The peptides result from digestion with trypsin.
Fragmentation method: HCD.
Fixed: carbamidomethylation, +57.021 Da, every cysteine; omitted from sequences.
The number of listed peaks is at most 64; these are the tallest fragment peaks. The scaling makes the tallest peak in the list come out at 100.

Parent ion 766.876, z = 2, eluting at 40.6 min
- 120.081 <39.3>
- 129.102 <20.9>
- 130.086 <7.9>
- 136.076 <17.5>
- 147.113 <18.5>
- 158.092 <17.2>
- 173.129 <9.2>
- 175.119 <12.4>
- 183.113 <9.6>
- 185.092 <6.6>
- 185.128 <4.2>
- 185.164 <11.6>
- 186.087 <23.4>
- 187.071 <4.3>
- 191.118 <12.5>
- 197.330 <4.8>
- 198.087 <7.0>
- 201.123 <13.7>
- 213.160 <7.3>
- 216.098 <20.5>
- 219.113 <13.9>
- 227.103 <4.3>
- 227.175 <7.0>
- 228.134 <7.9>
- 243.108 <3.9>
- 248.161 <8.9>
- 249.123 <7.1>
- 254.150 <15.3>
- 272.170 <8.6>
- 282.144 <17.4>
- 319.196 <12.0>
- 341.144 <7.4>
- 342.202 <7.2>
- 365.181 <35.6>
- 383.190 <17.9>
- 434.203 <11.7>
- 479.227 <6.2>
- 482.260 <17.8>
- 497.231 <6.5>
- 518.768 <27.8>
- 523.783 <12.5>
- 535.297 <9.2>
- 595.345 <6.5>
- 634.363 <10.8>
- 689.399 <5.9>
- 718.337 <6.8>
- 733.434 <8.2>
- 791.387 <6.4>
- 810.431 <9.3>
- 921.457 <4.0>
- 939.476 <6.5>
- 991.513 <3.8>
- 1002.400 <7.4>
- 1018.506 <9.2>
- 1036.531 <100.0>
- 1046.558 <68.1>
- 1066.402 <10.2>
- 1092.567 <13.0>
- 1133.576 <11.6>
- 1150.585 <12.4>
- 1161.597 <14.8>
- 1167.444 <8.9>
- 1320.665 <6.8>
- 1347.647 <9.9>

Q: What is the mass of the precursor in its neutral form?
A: Multiplying (m/z − 1.00728) by 2 gives a neutral mass of 1531.737 Da.

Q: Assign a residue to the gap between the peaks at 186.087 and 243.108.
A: Gap: 57.021 | Match: glycine (G) | Residue mass: 57.021

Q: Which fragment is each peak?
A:
1046.558: y9
120.081: immonium F
186.087: b2
158.092: a2
1161.597: y10
523.783: y9^2
175.119: y1
634.363: y5
1347.647: y12
535.297: y4
733.434: y6
243.108: b3

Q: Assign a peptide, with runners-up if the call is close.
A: NAGEDPSEVVFNVR
ID confidence: probable, 90%
Also possible: -

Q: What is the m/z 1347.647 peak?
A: The identity of the m/z 1347.647 peak is y12: the last 12 residues (GEDPSEVVFNVR), charge 1+.

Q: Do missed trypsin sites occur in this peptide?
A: Missed sites: 0.

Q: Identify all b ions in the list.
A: b2 and b3.

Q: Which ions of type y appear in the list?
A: y1, y4, y5, y6, y9, y10 and y12.